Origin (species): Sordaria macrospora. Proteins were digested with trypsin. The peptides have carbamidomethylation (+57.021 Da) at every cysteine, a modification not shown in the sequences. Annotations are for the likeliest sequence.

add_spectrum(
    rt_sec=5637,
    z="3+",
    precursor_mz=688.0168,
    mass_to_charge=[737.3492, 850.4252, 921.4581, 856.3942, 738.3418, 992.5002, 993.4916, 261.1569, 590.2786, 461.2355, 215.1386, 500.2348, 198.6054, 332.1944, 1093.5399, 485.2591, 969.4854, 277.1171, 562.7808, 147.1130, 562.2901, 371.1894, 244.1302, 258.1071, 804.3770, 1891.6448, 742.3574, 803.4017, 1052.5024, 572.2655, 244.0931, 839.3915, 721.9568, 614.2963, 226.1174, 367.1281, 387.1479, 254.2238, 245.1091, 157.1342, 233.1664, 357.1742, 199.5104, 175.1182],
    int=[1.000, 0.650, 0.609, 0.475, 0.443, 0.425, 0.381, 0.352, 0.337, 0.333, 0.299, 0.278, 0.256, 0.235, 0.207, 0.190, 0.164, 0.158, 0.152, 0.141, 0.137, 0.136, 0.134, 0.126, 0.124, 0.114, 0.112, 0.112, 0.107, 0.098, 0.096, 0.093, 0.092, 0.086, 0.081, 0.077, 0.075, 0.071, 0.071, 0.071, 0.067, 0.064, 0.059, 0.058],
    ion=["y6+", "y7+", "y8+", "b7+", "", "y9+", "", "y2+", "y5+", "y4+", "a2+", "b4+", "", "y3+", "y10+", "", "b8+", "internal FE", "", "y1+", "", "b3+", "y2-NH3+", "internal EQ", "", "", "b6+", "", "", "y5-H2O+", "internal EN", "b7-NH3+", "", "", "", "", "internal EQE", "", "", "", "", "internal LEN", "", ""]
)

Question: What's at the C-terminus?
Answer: Lysine [K].

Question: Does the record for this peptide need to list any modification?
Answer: Negative.

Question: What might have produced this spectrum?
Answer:
1. IEQELENLTAALFEEANK (0.99)